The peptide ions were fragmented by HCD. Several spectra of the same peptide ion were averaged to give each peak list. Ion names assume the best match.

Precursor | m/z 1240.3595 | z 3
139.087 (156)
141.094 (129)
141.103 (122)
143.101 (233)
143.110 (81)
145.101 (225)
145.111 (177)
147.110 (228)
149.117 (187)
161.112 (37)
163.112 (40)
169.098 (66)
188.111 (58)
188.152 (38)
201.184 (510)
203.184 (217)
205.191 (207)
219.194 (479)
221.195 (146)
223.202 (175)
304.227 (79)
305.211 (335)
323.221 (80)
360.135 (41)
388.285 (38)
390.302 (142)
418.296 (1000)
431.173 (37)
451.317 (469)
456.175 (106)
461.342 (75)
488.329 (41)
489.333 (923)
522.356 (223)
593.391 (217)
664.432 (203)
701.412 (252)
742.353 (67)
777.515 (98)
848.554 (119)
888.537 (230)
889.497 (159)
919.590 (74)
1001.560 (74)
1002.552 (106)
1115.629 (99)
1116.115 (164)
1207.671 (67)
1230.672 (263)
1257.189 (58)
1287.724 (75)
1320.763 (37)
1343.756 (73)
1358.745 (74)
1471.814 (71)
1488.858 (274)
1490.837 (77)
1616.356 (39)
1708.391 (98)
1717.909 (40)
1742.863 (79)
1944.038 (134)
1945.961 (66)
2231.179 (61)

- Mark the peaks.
  451.32 = y1 +K[+304.2054]; 522.36 = y2 +A; 593.39 = y3 +A; 664.43 = y4 +A; 777.52 = y5 +L; 848.55 = y6 +A; 919.59 = y7 +A; 1207.67 = y9 +C[+57.0215]Q; 1320.76 = y10 +L; 1488.86 = y12 +PA; 1717.91 = y15 +GGD; 1944.04 = y17 +PE; 418.30 = b1 +[+304.2054]-L; 489.33 = b2 +A; 701.41 = b4 +PD; 1002.55 = b7 +GML; 1115.63 = b8 +L; 1230.67 = b9 +D; 1343.76 = b10 +I; 888.54 = b11^2 +K[+304.2054]; 1001.56 = b13^2 +PE; 1116.12 = b16^2 +GGD; 390.30 = a1; 461.34 = a2; 141.10 = int. AP-CO; 169.10 = int. AP; 360.14 = int. C[+57.0215]QA; 431.17 = int. C[+57.0215]QAA; 456.18 = int. PEGGD; 305.21 = tag ion

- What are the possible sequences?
  [+304.2054]-LAPDGMLLDIK[+304.2054]PEGGDPALC[+57.0215]QAALAAAK[+304.2054], probability 0.99

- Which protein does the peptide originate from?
  Tol-Pal system protein TolA (tolA, P19934), residues 369 to 396.

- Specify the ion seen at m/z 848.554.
  The peak at m/z 848.554 is the ion y6, which here means the last 6 residues (ALAAAK), charge 1+.